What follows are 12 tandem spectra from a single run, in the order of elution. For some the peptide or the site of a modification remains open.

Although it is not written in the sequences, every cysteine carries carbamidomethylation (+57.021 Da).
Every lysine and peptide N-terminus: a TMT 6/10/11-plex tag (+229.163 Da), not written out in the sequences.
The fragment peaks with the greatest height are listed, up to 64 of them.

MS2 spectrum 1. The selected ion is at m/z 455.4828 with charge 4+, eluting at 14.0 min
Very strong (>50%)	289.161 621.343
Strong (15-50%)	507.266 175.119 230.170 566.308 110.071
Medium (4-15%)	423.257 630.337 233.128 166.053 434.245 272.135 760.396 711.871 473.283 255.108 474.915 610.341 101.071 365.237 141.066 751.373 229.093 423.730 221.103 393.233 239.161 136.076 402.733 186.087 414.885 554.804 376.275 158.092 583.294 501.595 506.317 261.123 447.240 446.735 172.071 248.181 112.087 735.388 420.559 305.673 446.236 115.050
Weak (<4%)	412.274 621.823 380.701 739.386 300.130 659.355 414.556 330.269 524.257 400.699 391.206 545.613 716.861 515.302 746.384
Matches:
- AGGNPYQYEHANIR (confidence 90%)
Fragment ions:
  175.12 y1 +R
  473.28 y4 +ANI
  610.34 y5 +H
  305.67 y5^2+
  739.39 y6 +E
  158.09 y1-17
  101.07 immonium Q
  110.07 immonium H
  112.09 immonium R-17
  136.08 immonium Y
  230.17 cleaved tag

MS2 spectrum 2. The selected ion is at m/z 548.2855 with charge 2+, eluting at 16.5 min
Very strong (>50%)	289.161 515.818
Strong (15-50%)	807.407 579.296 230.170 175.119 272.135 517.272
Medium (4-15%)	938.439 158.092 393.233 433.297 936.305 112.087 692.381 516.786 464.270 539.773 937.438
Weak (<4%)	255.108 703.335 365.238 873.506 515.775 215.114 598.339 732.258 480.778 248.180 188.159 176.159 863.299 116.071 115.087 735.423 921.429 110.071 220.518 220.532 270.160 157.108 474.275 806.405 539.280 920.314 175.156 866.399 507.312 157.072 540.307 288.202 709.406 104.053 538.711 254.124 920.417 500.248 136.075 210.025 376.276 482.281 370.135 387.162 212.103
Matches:
- SFDGVEGR (confidence 80%)
- anything else (confidence 20%)
Fragment ions:
  175.12 y1 +R
  517.27 y5
  464.27 b2 +SF
  579.30 b3 +D
  157.11 y1-18
  158.09 y1-17
  215.11 y2-17
  500.25 y5-17
  539.28 prec-18^2+
  539.77 prec-17^2+
  112.09 immonium R-17
  230.17 cleaved tag

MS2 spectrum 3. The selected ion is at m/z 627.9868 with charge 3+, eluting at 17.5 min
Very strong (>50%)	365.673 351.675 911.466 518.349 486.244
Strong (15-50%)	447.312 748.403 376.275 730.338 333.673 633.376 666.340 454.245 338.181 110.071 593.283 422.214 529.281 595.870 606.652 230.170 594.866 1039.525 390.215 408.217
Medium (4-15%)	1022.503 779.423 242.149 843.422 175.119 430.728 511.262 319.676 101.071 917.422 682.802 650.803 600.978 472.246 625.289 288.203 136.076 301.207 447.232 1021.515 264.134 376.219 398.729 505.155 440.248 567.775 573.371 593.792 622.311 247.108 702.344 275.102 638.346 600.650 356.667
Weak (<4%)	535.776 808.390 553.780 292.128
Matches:
- M[Oxidation]TDHIQYDDAAK (confidence 99%)
Fragment ions:
  376.28 y1 +K
  447.31 y2 +A
  518.35 y3 +A
  633.38 y4 +D
  748.40 y5 +D
  911.47 y6 +Y
  1039.53 y7 +Q
  593.28 b3 +M[Oxidation]TD
  730.34 b4 +H
  365.67 b4^2+
  843.42 b5 +I
  422.21 b5^2+
  486.24 b6^2+ +Q
  567.78 b7^2+ +Y
  625.29 b8^2+ +D
  682.80 b9^2+ +D
  447.23 y6-18^2+
  1021.52 y7-18
  1022.50 y7-17
  511.26 y7-18^2+
  529.28 b3-64
  666.34 b4-64
  356.67 b4-18^2+
  779.42 b5-64
  702.34 a4
  606.65 prec-64^3+
  622.31 prec-17^3+
  242.15 int IQ
  264.13 int QY-28
  292.13 int QY
  101.07 immonium Q
  110.07 immonium H
  136.08 immonium Y
  230.17 cleaved tag

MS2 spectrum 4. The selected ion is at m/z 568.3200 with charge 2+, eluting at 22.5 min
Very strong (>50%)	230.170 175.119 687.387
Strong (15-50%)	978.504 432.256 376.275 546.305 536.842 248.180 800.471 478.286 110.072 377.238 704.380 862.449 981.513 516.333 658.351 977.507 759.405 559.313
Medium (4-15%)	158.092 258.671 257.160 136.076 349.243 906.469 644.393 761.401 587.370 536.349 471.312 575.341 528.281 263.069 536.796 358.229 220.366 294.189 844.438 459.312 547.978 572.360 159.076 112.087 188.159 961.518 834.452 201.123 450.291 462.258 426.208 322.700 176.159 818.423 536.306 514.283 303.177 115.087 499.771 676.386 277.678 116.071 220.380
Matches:
- FTPEGTVR (confidence 99%)
Fragment ions:
  175.12 y1 +R
  432.26 y4 +GTV
  658.35 y6 +PE
  759.41 y7 +T
  377.24 b1 +F
  478.29 b2 +T
  575.34 b3 +P
  704.38 b4 +E
  761.40 b5 +G
  862.45 b6 +T
  961.52 b7 +V
  158.09 y1-17
  257.16 y2-17
  844.44 b6-18
  349.24 a1
  450.29 a2
  676.39 a4
  834.45 a6
  559.31 prec-18^2+
  112.09 immonium R-17
  230.17 cleaved tag

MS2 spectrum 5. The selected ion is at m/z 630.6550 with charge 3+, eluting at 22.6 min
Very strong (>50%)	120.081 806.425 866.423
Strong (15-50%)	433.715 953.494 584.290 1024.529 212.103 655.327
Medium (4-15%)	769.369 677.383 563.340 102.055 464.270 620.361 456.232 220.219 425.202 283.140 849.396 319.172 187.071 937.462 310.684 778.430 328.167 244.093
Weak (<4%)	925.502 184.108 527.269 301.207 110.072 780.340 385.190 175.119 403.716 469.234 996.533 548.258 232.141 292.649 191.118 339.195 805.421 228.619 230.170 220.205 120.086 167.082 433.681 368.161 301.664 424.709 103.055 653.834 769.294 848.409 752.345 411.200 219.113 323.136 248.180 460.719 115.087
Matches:
- AYVGGEFAPNAGAHSGR (confidence 99%)
Fragment ions:
  175.12 y1 +R
  232.14 y2 +G
  319.17 y3 +S
  456.23 y4 +H
  228.62 y4^2+
  527.27 y5 +A
  584.29 y6 +G
  292.65 y6^2+
  655.33 y7 +A
  328.17 y7^2+
  769.37 y8 +N
  385.19 y8^2+
  866.42 y9 +P
  433.72 y9^2+
  937.46 y10 +A
  469.23 y10^2+
  301.21 b1 +A
  464.27 b2 +Y
  563.34 b3 +V
  620.36 b4 +G
  677.38 b5 +G
  806.43 b6 +E
  953.49 b7 +F
  1024.53 b8 +A
  752.35 y8-17
  848.41 y9-18
  849.40 y9-17
  424.71 y9-18^2+
  425.20 y9-17^2+
  460.72 y10-17^2+
  778.43 a6
  925.50 a7
  996.53 a8
  184.11 int PN-28
  187.07 int GE
  191.12 int FA-28
  212.10 int PN
  219.11 int FA
  244.09 int GGE
  283.14 int APN
  411.20 int PNAGA
  548.26 int PNAGAH
  102.06 immonium E
  110.07 immonium H
  120.08 immonium F
  230.17 cleaved tag

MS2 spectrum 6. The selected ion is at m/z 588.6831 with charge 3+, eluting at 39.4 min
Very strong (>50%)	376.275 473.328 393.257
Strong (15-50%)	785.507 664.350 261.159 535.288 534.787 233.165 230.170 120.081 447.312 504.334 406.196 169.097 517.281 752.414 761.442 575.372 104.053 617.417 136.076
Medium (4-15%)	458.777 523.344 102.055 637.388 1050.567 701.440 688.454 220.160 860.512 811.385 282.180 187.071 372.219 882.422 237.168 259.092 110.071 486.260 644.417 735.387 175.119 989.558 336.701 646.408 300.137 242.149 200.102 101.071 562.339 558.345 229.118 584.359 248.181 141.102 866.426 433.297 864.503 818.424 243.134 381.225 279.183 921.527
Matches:
- LTTVGYGELQPK (confidence 99%)
Fragment ions:
  376.28 y1 +K
  473.33 y2 +P
  237.17 y2^2+
  644.42 b4
  701.44 b5 +G
  864.50 b6 +Y
  921.53 b7 +G
  1050.57 b8 +E
  584.36 y3-17
  101.07 immonium Q
  102.06 immonium E
  136.08 immonium Y
  230.17 cleaved tag
Further peaks fit a co-eluting peptide: GTEFM[Oxidation]AMDNFK (3+), giving b3 517.28, y2 523.34, y3 637.39, b4 664.35, y4 752.41, b5 811.39, b6 882.42

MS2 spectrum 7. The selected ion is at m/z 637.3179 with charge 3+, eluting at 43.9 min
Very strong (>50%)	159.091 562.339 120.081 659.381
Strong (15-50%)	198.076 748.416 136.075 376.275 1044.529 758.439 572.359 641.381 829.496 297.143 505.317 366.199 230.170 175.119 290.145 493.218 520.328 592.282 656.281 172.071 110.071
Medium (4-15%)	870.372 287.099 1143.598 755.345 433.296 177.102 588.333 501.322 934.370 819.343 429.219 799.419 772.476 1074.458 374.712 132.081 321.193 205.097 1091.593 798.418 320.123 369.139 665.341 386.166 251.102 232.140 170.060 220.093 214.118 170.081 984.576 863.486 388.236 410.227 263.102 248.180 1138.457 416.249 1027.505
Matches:
- GTLASLGFDYYNM[Oxidation]GR (confidence 99%)
Fragment ions:
  175.12 y1 +R
  232.14 y2 +G
  493.22 y4 +NM[Oxidation]
  656.28 y5 +Y
  819.34 y6 +Y
  934.37 y7 +D
  1138.46 y9 +GF
  388.24 b2 +GT
  501.32 b3 +L
  572.36 b4 +A
  772.48 b6 +SL
  829.50 b7 +G
  1091.59 b9 +FD
  429.22 y4-64
  592.28 y5-64
  755.35 y6-64
  870.37 y7-64
  1074.46 y9-64
  641.38 b5-18
  320.12 int GFD
  120.08 immonium F
  136.08 immonium Y
  230.17 cleaved tag

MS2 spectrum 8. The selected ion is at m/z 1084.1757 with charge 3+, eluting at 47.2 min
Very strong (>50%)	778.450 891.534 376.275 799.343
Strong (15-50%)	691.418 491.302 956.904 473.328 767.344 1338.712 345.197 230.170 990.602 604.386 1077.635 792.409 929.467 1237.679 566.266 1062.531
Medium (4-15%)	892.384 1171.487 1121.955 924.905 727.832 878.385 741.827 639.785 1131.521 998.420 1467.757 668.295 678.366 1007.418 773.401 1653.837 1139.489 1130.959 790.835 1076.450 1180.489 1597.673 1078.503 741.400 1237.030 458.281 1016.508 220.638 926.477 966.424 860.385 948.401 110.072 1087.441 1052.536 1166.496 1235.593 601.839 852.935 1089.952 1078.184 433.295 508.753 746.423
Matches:
- DIGYNHSDM[Oxidation]GFDWETCSVISSIDK (confidence 99%)
Fragment ions:
  376.28 y1 +K
  491.30 y2 +D
  604.39 y3 +I
  691.42 y4 +S
  778.45 y5 +S
  891.53 y6 +I
  990.60 y7 +V
  1077.64 y8 +S
  1338.71 y10 +TC
  1467.76 y11 +E
  1653.84 y12 +W
  345.20 b1 +D
  458.28 b2 +I
  678.37 b4 +GY
  792.41 b5 +N
  929.47 b6 +H
  1016.51 b7 +S
  508.75 b7^2+
  1131.52 b8 +D
  566.27 b8^2+
  639.79 b9^2+ +M[Oxidation]
  668.30 b10^2+ +G
  741.83 b11^2+ +F
  1597.67 b12 +D
  799.34 b12^2+
  892.38 b13^2+ +W
  956.90 b14^2+ +E
  1007.42 b15^2+ +T
  1087.44 b16^2+ +C
  1130.96 b17^2+ +S
  1180.49 b18^2+ +V
  1237.03 b19^2+ +I
  790.84 b12-17^2+
  998.42 b15-18^2+
  1121.96 b17-18^2+
  1171.49 b18-18^2+
  1078.50 prec-17^3+
  110.07 immonium H
  230.17 cleaved tag

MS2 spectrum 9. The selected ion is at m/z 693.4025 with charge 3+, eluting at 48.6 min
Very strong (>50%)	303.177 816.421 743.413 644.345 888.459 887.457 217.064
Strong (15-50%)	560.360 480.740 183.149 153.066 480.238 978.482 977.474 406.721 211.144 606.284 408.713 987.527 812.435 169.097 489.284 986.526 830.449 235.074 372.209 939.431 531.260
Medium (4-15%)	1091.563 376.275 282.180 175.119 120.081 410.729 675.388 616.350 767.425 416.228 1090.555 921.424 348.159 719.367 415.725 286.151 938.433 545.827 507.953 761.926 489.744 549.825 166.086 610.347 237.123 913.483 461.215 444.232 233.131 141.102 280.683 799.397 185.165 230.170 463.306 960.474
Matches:
- HLDATPLLEAIDPSK (confidence 90%)
Fragment ions:
  376.28 y1 +K
  463.31 y2 +S
  560.36 y3 +P
  280.68 y3^2+
  675.39 y4 +D
  767.43 b5
  489.28 b7^2+ +PL
  545.83 b8^2+ +L
  610.35 b9^2+ +E
  230.17 cleaved tag
Further peaks fit a co-eluting peptide: DEGIVSM[Oxidation]LVAPLSTDQR (3+), giving y1 175.12, y2 303.18, b3 531.26, y5 606.28, b4 644.35, y6 719.37, b5 743.41, y7 816.42, b6 830.45, y8 887.46, b7 977.47, y9 986.53

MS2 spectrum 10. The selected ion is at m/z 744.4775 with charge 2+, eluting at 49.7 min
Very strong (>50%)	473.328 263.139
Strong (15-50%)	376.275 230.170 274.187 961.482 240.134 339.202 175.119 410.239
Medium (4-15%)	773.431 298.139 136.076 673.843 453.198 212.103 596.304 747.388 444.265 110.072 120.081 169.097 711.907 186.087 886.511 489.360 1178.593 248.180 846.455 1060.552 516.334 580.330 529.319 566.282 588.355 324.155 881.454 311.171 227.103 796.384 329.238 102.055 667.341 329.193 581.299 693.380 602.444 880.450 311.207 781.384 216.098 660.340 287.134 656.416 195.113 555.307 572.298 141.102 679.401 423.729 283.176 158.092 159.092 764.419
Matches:
- VDSEIILLK (confidence 90%)
Fragment ions:
  376.28 y1 +K
  489.36 y2 +L
  602.44 y3 +L
  329.24 b1 +V
  444.27 b2 +D
  660.34 b4 +SE
  773.43 b5 +I
  886.51 b6 +I
  102.06 immonium E
  230.17 cleaved tag

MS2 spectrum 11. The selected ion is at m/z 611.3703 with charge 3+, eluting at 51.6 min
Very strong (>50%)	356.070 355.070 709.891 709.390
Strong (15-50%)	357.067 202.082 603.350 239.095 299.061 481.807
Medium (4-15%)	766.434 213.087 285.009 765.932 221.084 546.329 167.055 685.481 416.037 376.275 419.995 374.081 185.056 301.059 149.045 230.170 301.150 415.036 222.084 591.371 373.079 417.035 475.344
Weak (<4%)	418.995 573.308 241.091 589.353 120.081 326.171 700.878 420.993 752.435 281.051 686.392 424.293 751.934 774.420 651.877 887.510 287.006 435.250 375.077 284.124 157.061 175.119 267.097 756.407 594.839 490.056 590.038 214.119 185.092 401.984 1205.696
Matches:
- AVDASTLLM[Oxidation]PLVK (confidence 90%)
Fragment ions:
  376.28 y1 +K
  475.34 y2 +V
  685.48 y4 +PL
  774.42 b6
  887.51 b7 +L
  756.41 b6-18
  590.04 prec-64^3+
  230.17 cleaved tag

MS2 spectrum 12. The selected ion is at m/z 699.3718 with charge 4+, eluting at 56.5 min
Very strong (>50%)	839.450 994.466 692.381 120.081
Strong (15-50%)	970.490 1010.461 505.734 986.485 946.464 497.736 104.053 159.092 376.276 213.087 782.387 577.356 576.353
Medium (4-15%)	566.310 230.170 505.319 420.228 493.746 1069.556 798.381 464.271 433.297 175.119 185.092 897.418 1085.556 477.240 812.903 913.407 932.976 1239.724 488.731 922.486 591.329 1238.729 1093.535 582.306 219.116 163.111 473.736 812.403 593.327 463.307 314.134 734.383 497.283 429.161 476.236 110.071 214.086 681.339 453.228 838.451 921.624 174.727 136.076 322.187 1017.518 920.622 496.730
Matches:
- FVDPDTPWAHLDIAGPAWAEK (confidence 90%)
Fragment ions:
  376.28 y1 +K
  505.32 y2 +E
  576.35 y3 +A
  591.33 b3 +FVD
  812.40 b12^2+
  932.98 b15^2+ +IAG
  110.07 immonium H
  120.08 immonium F
  159.09 immonium W
  230.17 cleaved tag
  812.90 b12^2+ iso1

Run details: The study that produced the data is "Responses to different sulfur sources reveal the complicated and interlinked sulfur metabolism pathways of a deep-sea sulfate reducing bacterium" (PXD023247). The sample was obtained from Oceanidesulfovibrio marinus. Sample conditions: run type: fraction series; strain: CS1; material: cells. Cleavage enzyme: trypsin. Mass spectrometer: Q Exactive Plus. Fragmentation method: HCD.